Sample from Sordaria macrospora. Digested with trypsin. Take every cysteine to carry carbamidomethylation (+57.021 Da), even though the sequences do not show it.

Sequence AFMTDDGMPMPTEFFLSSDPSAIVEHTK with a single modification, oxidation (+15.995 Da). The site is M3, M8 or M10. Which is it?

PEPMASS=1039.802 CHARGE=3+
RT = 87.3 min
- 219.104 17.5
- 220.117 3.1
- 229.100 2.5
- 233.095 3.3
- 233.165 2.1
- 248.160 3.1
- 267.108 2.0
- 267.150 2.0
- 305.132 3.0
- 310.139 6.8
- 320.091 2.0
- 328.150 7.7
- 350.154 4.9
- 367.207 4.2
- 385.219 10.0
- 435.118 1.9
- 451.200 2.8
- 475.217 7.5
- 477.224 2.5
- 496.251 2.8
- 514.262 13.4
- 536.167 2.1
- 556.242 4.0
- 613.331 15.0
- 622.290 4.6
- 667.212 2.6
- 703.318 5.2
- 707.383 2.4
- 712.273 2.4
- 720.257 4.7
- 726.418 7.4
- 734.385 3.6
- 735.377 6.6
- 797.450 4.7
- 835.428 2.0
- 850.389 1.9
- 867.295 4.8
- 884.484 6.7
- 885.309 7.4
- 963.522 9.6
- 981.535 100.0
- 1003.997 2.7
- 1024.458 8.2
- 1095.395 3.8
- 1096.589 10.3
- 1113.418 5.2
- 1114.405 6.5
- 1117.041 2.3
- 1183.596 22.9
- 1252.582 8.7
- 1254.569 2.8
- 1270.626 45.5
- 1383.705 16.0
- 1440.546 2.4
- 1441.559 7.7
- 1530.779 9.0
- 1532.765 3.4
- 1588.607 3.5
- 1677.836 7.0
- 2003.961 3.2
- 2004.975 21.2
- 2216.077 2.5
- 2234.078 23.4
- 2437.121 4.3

ion(s): b8 at 885.309 and y20++ at 1117.041 | fits: M8 | does not fit: M10. Checked against b3 at 350.154, b4 at 451.200 and y22 at 2437.121: M8 fits, no fit for M3. The modification sits at M8, so the peptide is AFMTDDGM[Oxidation]PMPTEFFLSSDPSAIVEHTK.

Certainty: very strong
Labelled peaks: 248.16 y2 +TK | 385.22 y3 +H | 514.26 y4 +E | 613.33 y5 +V | 726.42 y6 +I | 797.45 y7 +A | 884.48 y8 +S | 981.54 y9 +P | 1183.60 y11 +SD | 1270.63 y12 +S | 1383.71 y13 +L | 1530.78 y14 +F | 1677.84 y15 +F | 2004.98 y18 +PTE | 1117.04 y20++ +PM | 2437.12 y22 +GM[Oxidation] | 350.15 b3 +AFM | 451.20 b4 +T | 885.31 b8 | 1113.42 b10 +PM | 1440.55 b13 +PTE | 367.21 y3-H2O | 496.25 y4-H2O | 963.52 y9-H2O | 2216.08 y20-NH3 | 720.26 b7-H2O | 867.30 b8-H2O | 1095.40 b10-H2O | 229.10 internal PM | 233.10 internal MT | 267.11 internal EH | 310.14 internal PTE-H2O | 320.09 internal DGM[Oxidation] | 328.15 internal PTE | 435.12 internal DDGM[Oxidation] | 475.22 internal PTEF | 556.24 internal PMPTE | 622.29 internal PTEFF